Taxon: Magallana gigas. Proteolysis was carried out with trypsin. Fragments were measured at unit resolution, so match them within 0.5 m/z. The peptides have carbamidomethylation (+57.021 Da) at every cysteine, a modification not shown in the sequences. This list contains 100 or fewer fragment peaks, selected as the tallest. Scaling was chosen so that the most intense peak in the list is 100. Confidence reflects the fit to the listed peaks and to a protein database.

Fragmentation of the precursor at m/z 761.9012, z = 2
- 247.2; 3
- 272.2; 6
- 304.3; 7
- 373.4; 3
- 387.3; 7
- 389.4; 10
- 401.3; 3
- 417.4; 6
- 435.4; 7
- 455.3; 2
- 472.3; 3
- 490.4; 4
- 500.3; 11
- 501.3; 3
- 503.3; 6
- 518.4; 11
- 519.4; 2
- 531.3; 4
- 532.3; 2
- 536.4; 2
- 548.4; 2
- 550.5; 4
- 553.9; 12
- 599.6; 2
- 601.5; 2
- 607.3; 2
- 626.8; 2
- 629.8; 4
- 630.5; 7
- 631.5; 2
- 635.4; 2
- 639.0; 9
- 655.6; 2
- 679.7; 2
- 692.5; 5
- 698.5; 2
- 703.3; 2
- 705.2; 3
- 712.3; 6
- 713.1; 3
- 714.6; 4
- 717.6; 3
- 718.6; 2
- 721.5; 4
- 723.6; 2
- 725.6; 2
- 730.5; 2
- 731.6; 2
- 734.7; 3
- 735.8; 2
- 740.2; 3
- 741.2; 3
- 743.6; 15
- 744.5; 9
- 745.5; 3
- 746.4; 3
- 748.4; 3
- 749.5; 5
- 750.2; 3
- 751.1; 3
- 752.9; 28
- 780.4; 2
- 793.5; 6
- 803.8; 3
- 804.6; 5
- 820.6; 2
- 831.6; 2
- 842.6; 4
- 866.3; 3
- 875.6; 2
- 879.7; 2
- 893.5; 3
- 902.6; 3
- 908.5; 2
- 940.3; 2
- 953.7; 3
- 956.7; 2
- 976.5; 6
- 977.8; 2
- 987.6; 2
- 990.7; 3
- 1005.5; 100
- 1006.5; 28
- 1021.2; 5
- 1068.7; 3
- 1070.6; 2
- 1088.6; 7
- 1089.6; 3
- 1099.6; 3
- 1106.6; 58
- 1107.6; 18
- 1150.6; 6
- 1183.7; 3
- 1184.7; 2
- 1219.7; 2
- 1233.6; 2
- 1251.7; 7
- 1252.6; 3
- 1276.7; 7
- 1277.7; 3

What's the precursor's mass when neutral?
Result 1521.788 Da; calc: (m/z − 1.00728) × 2.

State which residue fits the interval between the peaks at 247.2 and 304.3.
A gap of 57.1 fits glycine (G), residue mass 57.0.

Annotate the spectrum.
y2 272.2; y3 435.4; y4 548.4; y5 635.4; y6 692.5; y7 793.5; y8 908.5; y9 1005.5; y10 1106.6; y10++ 553.9; y11 1219.7; y12 1276.7; y12++ 639.0; b2 247.2; b3 304.3; b5 518.4; b7 730.5; b12 1251.7; y4-NH3 531.3; y9-H2O 987.6; b5-H2O 500.3; b11-H2O 1070.6; a4 389.4; a5 490.4; p-H2O++ 752.9; b5-H2O 13C 501.3; b5 13C 519.4; y9 13C 1006.5; y10 13C 1107.6; b12 13C 1252.6; y12 13C 1277.7

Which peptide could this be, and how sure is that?
1. VFGITPDTGSIYPR | 99%

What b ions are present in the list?
b2, b3, b5, b7 and b12.

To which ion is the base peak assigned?
m/z 1005.5 is y9: the last 9 residues (PDTGSIYPR), charge 1+.

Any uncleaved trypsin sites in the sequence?
None.

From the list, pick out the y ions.
y2, y3, y4, y5, y6, y7, y8, y9, y10, y11 and y12.